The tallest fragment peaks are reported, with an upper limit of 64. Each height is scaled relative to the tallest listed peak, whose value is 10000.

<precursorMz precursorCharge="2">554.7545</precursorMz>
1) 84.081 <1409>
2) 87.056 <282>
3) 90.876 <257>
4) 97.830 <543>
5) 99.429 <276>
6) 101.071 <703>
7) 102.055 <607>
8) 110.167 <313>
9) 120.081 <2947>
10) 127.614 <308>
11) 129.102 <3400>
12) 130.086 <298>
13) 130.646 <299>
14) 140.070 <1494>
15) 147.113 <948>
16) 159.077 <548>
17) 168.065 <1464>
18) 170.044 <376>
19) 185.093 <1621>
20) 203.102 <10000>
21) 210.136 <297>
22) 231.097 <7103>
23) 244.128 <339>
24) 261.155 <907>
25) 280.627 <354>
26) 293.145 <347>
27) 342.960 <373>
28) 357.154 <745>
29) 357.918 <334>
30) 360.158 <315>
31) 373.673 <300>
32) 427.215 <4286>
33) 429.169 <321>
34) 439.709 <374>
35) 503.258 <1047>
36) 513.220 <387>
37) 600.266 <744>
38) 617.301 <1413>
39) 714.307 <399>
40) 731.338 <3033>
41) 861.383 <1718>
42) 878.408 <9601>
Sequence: TEFNNNQNK
Estimated confidence: 0.99
Modifications: none
Calculated mass: 1107.4945 Da
Intensity explained: 77%
Cleavages seen: 6 of 8
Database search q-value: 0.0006
From protein: TonB-dependent receptor, plug (Fjoh_4269, A5FBZ7)
Peak annotations: {"imm(K-17)": 84.081, "imm(N)": 87.056, "imm(Q)": 101.071, "imm(E)": 102.055, "imm(F)": 120.081, "y1-18": 129.102, "y1-17": 130.086, "y1": 147.113, "a2": 203.102, "b2": 231.097, "y2-17": 244.128, "y2": 261.155, "int NNQ": 357.154, "b3-18": 360.158, "y7^2": 439.709, "y4": 503.258, "y5-17": 600.266, "y5": 617.301, "y6-17": 714.307, "y6": 731.338, "y7-17": 861.383, "y7": 878.408}

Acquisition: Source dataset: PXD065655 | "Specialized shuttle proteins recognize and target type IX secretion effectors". The sample comes from Flavobacterium johnsoniae. Cleaved with trypsin. The instrument was Q Exactive Plus. Multiply charged fragments may be listed at their singly charged m/z, since the data were charge-deconvoluted.